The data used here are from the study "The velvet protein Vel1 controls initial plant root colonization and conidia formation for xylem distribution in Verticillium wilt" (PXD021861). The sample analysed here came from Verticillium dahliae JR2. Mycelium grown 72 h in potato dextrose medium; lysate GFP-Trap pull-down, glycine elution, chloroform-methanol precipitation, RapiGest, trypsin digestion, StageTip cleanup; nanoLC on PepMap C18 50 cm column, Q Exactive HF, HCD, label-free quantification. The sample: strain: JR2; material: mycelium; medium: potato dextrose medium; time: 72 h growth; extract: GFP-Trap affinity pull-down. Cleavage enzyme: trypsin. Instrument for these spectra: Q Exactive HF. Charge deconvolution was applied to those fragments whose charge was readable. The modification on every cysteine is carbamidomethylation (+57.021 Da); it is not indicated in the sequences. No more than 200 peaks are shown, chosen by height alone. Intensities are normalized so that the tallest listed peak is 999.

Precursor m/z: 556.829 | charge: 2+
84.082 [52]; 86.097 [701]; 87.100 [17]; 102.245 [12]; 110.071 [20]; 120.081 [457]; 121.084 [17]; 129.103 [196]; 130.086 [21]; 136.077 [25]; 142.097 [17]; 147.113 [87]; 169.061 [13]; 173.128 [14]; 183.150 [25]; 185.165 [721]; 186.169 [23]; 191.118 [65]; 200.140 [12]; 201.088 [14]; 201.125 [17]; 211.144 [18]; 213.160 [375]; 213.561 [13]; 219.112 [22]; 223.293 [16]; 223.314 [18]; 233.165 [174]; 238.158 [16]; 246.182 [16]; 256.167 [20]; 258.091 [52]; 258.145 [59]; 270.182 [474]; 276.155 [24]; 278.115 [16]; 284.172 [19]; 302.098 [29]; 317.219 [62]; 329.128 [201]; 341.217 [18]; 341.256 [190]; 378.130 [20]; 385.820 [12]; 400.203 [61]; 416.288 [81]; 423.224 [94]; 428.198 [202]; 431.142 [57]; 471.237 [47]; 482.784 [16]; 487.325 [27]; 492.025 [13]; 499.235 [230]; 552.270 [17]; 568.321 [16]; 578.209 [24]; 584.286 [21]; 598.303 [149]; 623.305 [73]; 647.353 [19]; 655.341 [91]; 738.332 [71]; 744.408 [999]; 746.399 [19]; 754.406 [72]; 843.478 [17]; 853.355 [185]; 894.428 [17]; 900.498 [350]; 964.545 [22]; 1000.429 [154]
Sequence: LVGVPCAVAVK
Estimated probability: 99%
Alternative assignments: none
Modified residues: only the fixed ones | Calculated monoisotopic mass: 1111.6424 Da | Share of listed intensity explained: 68% | Cleavages seen: 9 of 10 | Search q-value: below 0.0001 | Source protein: Saccharopine dehydrogenase [NADP(+), L-glutamate-forming] (BJF96_g1439, A0A2J8FL64) | Location: 395-405 | Observed mass: 1111.643 Da | Residues the ladder does not order: L1-V2
Labelled peaks: 84.08: K-NH3 immonium | 86.10: L/I immonium | 87.10: L/I immonium M+1 | 129.10: y1-H2O | 130.09: y1-NH3 | 147.11: y1 | 185.17: a2 | 186.17: a2 M+1 | 213.16: b2 | 246.18: y2 | 256.17: int VGV | 258.09: int PC | 270.18: b3 | 317.22: y3 | 329.13: int PCA | 341.22: int AVAV | 416.29: y4 | 428.20: int VPCA | 487.33: y5 | 499.24: int PCAVA | 598.30: int PCAVAV | 647.35: y6 | 744.41: y7 | 843.48: y8 | 900.50: y9